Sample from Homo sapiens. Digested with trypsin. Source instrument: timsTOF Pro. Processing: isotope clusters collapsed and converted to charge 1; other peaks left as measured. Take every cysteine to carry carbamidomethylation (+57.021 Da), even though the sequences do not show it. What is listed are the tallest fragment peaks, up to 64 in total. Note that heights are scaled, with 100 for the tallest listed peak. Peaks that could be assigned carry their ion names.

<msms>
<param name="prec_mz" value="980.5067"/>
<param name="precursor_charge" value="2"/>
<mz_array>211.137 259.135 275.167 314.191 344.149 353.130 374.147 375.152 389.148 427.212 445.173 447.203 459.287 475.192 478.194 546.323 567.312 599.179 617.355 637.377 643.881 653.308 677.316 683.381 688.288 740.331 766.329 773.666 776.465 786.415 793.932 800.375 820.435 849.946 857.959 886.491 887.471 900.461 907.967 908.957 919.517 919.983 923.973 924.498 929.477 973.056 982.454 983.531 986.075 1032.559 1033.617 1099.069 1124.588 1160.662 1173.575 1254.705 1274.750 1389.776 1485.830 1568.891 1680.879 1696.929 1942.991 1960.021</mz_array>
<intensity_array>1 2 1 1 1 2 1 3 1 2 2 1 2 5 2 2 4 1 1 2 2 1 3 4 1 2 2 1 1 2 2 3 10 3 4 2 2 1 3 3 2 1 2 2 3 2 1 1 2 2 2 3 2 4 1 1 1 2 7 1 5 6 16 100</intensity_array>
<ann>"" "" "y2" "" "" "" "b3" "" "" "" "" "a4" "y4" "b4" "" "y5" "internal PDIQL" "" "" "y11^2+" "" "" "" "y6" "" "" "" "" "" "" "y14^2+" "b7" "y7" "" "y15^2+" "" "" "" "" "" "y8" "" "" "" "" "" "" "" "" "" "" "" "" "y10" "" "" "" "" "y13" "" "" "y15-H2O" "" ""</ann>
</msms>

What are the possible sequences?
NMQTPDIQLVHHSAIQK
Assignment confidence: near certain
Other contenders: none

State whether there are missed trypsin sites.
There are none.

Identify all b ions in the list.
b3, b4 and b7.

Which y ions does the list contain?
y2, y4, y5, y6, y7, y8, y10, y11, y13, y14 and y15.

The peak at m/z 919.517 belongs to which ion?
The ion y8 gives the peak at m/z 919.517; it corresponds to the last 8 residues (VHHSAIQK), charge 1+.